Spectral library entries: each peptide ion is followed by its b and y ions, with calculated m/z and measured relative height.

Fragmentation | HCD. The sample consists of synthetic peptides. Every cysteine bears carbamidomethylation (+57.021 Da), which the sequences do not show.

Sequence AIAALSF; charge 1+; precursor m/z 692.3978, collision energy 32
166.086 3 y1
185.128 26 b2
253.118 21 y2
256.166 100 b3
327.203 93 b4
366.202 4 y3
437.239 1 y4
440.287 7 b5
527.319 4 b6

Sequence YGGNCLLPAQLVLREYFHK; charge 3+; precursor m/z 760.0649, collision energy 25
147.113 5 y1
221.092 5 b2
278.114 5 b3
284.172 4 y2
392.156 10 b4
552.187 5 b5
665.271 5 b6
666.875 2 y10(2+)
723.346 4 y5
750.920 100 y12(2+)
778.355 5 b7
807.462 56 y13(2+)
864.004 42 y14(2+)
924.477 3 b16(2+)
944.019 26 y15(2+)
992.531 2 y7
1001.041 5 y16(2+)
1029.551 7 y17(2+)
1058.062 15 y18(2+)
1066.541 2 b18(2+)

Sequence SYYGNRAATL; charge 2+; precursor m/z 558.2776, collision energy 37
132.102 9 y1
233.150 12 y2
251.103 15 b2
531.325 4 y5
645.368 8 y6
702.389 59 y7
741.331 6 b6
812.369 4 b7
865.453 100 y8
883.406 6 b8
984.453 3 b9

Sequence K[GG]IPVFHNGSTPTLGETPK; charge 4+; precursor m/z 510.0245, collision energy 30
147.113 16 y1
244.166 42 y2
322.684 8 y6(2+)
345.213 12 y3
356.229 41 b2
421.735 13 y8(2+)
474.256 6 y4
475.764 4 b7(2+)
504.275 6 b8(2+)
531.277 100 y5
547.791 9 b9(2+)
598.315 28 b10(2+)
644.361 55 y6
646.841 3 b11(2+)
697.365 8 b12(2+)
745.409 16 y7

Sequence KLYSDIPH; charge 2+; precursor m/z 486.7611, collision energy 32
156.077 31 y1
242.186 5 b2
253.130 100 y2
366.214 5 y3
405.250 3 b3
481.241 2 y4
568.273 9 y5
607.309 10 b5
720.393 11 b6
731.336 21 y6
817.445 2 b7
844.420 9 y7

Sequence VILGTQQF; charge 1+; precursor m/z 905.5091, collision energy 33
166.086 36 y1
213.160 100 b2
294.145 61 y2
326.244 23 b3
383.265 19 b4
422.203 24 y3
484.313 15 b5
523.251 10 y4
612.372 12 b6
693.357 35 y6
740.430 8 b7

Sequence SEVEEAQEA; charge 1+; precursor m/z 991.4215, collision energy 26
217.082 40 b2
219.098 12 y2
316.150 52 b3
347.156 45 y3
418.193 22 y4
445.193 65 b4
547.236 17 y5
574.235 85 b5
645.273 100 b6
676.278 9 y6
773.331 52 b7
775.347 7 y7
902.374 62 b8

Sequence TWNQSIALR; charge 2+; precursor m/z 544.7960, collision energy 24
175.119 5 y1
288.134 53 b2
288.203 4 y2
359.240 10 y3
401.233 4 y7(2+)
402.177 4 b3
472.324 6 y4
494.272 8 y8(2+)
530.236 4 b4
559.356 21 y5
617.268 2 b5
687.415 18 y6
801.458 100 y7

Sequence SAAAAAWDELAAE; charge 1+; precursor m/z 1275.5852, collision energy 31
159.076 5 b2
219.098 8 y2
230.114 22 b3
301.151 40 b4
372.188 88 b5
443.225 100 b6
629.304 42 b7
744.331 35 b8
873.374 48 b9
986.458 25 b10
1057.495 14 b11